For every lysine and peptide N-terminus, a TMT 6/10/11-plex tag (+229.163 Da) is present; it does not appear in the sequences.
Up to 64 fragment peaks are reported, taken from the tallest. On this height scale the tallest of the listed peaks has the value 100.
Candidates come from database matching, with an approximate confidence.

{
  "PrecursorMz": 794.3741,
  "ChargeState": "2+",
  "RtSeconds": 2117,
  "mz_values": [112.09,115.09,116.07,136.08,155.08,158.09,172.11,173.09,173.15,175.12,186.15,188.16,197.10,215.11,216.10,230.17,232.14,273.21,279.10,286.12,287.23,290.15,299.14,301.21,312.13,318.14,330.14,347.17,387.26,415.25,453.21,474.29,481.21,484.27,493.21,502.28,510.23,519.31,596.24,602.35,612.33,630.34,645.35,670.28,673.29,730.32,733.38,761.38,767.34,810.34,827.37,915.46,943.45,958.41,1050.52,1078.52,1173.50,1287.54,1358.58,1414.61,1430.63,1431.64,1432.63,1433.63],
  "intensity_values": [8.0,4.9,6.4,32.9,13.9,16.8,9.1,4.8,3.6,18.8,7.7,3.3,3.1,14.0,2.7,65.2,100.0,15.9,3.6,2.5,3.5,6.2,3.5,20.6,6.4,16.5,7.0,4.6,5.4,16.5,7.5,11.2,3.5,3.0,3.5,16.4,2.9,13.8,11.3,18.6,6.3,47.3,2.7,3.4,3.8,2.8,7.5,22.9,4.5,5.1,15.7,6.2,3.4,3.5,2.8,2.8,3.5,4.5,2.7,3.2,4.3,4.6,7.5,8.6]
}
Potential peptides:
1. ANSQMPGYYDGR, 99%
Modified residues: only the fixed ones
Backbone bonds with an ion: 11 of 11
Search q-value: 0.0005
Taxon: Pisum sativum
Fragment annotation:
- 175.12: y1+ +R
- 232.14: y2+ +G
- 347.17: y3+ +D
- 510.23: y4+ +Y
- 673.29: y5+ +Y
- 730.32: y6+ +G
- 827.37: y7+ +P
- 958.41: y8+ +M
- 1173.50: y10+ +SQ
- 1287.54: y11+ +N
- 301.21: b1+ +A
- 415.25: b2+ +N
- 502.28: b3+ +S
- 630.34: b4+ +Q
- 761.38: b5+ +M
- 915.46: b7+ +PG
- 1078.52: b8+ +Y
- 158.09: y1-NH3+
- 215.11: y2-NH3+
- 330.14: y3-NH3+
- 493.21: y4-NH3+
- 810.34: y7-NH3+
- 484.27: b3-H2O+
- 612.33: b4-H2O+
- 273.21: a1+
- 387.26: a2+
- 474.29: a3+
- 602.35: a4+
- 733.38: a5+
- 1050.52: a8+
- 155.08: internal-PG
- 216.10: internal-SQ
- 279.10: internal-YD
- 286.12: internal-MPG
- 318.14: internal-PGY
- 481.21: internal-PGYY
- 596.24: internal-PGYYD
- 112.09: R-NH3 immonium
- 136.08: Y immonium
- 230.17: tag ion

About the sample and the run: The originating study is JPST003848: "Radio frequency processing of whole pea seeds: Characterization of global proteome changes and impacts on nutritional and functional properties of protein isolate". Sample source (organism): Lathyrus oleraceus subsp. oleraceus. Yellow pea seeds were treated with radio frequency processing and the protein isolate was analysed by TMT-labelled global proteomics. Runs are fractions of two TMT plexes; the mixed conditions are labelled within each run. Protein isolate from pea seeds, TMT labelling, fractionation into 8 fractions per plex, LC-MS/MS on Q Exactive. Digestion was done with trypsin. The measurements used Q Exactive as the mass spectrometer and HCD for fragmentation.